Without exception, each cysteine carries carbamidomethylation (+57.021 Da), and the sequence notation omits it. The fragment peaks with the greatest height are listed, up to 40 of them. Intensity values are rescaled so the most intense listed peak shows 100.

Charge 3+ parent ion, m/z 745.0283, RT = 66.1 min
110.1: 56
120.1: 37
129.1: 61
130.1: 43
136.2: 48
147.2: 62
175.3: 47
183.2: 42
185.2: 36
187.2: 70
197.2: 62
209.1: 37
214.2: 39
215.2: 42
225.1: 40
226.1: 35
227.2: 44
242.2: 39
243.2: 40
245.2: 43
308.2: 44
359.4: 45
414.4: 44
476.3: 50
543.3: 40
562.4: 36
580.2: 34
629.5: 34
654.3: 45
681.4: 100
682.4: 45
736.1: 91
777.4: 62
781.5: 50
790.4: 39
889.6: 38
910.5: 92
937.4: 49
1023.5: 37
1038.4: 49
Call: GIHPNYVEITATCSCGNVIK, 0.99
Modifications: only the fixed ones; Molecular formula: C95H153N27O31S2; Cleavages seen: 8 of 19; Observed mass: 2232.063 Da; Order not shown by the fragments: G1-H3, P4-V7, T10-A11, S14-I19
Identified fragments: 110.1 is imm. H, 129.1 is y1-H2O, 136.2 is imm. Y, 147.2 is y1, 242.2 is y2-H2O, 308.2 is b3, 777.4 is y7, 781.5 is b7, 910.5 is b8, 937.4 is y8, 1023.5 is b9, 1038.4 is y9

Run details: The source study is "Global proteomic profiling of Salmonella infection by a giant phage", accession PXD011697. Biological source: Salmonella phage SPN3US. Recorded for this sample: material: cells; medium: M9CA medium with glucose. The proteins were cleaved with trypsin. Tandem mass spectra were obtained on Orbitrap Fusion Lumos. Fragment masses are of low resolution, good to about 0.5 m/z.